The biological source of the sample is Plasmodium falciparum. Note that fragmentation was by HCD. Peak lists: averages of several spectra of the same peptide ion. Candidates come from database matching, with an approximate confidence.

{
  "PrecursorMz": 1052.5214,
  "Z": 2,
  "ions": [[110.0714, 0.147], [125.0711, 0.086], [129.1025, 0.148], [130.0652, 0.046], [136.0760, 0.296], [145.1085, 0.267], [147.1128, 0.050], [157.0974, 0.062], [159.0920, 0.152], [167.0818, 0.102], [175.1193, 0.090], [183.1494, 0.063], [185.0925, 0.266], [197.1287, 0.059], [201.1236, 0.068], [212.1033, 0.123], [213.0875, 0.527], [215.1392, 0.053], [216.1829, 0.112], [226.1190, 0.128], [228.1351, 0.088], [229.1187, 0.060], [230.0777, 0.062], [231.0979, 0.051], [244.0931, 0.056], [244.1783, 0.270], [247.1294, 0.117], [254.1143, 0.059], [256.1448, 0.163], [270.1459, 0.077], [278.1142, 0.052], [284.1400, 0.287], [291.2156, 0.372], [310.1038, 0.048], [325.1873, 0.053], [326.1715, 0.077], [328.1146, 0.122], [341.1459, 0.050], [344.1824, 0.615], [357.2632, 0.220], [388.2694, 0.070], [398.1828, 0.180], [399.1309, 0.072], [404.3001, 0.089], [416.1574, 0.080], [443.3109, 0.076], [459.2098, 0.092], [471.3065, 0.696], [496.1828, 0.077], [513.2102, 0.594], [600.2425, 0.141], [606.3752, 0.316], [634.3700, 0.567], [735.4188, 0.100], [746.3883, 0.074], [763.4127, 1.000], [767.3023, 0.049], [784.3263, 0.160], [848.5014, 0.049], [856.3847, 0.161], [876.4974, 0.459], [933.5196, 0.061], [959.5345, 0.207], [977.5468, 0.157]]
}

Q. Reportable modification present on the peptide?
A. Yes, list an iTRAQ 4-plex tag on the N-terminus.

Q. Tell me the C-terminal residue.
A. Leucine or isoleucine, written L/I.

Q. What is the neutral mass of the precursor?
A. It comes to 2103.028 Da, via (m/z − 1.00728) × 2.

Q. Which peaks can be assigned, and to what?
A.
  247.1294 y2
  344.1824 y3
  459.2098 y4
  856.3847 y7
  244.1783 b1
  357.2632 b2
  471.3065 b3
  634.3700 b4
  763.4127 b5
  876.4974 b6
  977.5468 b7
  229.1187 y2-H2O
  326.1715 y3-H2O
  746.3883 b5-NH3
  959.5345 b7-H2O
  216.1829 a1
  443.3109 a3
  606.3752 a4
  735.4188 a5
  848.5014 a6
  157.0974 internal PS-CO
  167.0818 internal PS-H2O
  185.0925 internal PS
  197.1287 internal LT-H2O
  213.0875 internal DP
  215.1392 internal LT
  228.1351 internal IN
  230.0777 internal ND
  256.1448 internal PW-CO
  278.1142 internal NY
  284.1400 internal PW
  328.1146 internal DPD
  398.1828 internal PWN
  416.1574 internal WND
  513.2102 internal PWND
  136.0760 imm(Y)
  159.0920 imm(W)
  145.1085 cleaved tag

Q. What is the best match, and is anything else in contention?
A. [iTRAQ4plex]-VINYELTPSSPWNDPDL
Confidence: 99%

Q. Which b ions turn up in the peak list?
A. b1, b2, b3, b4, b5, b6 and b7.

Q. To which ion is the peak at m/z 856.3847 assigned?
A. m/z 856.3847 = y7; the last 7 residues (PWNDPDL), charge 1+.

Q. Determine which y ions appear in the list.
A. y2, y3, y4 and y7.